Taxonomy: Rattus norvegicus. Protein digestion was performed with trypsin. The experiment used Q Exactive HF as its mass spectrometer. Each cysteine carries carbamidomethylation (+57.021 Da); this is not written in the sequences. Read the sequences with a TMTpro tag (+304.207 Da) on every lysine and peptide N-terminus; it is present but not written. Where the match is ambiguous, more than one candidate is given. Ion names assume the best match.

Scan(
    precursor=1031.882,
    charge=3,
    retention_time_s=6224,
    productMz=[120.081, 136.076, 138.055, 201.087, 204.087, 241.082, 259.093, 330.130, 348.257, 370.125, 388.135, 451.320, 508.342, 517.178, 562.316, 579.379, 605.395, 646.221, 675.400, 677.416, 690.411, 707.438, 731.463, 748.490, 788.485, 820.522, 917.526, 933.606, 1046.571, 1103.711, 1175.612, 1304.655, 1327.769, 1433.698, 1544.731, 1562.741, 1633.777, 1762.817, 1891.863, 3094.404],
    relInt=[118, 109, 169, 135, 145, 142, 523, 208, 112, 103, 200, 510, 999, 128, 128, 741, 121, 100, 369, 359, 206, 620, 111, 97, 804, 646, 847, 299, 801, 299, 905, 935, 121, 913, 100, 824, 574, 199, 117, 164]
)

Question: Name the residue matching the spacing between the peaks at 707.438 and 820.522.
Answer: The observed gap, 113.084, agrees with the residue mass of leucine or isoleucine (L/I), 113.084.

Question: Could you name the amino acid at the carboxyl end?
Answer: Lysine, K.

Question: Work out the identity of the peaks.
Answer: 451.320 [y1]; 508.342 [y2]; 579.379 [y3]; 707.438 [y4]; 820.522 [y5]; 933.606 [y6]; 1103.711 [y8]; 562.316 [b2]; 675.400 [b3]; 788.485 [b4]; 917.526 [b5]; 1046.571 [b6]; 1175.612 [b7]; 1304.655 [b8]; 1433.698 [b9]; 1562.741 [b10]; 1633.777 [b11]; 1762.817 [b12]; 1891.863 [b13]; 690.411 [y4-NH3]; 1544.731 [b10-H2O]; 201.087 [internal EA]; 241.082 [internal EE-H2O]; 259.093 [internal EE]; 330.130 [internal EEA]; 370.125 [internal EEE-H2O]; 388.135 [internal EEE]; 517.178 [internal EEEE]

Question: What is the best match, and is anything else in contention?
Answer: QELLEEEEEEAEEVGLLLQAGK
Confidence in the match: confident, 99%

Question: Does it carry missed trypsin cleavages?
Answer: No missed sites.

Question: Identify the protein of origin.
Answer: Capping protein inhibiting regulator of actin dynamics (Cracd, A0ABK0LCY4), residues 273 to 294.

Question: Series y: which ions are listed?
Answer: y1, y2, y3, y4, y5, y6 and y8.

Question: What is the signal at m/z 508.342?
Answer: The peak at m/z 508.342 is the ion y2, which here means the last 2 residues (GK), charge 1+.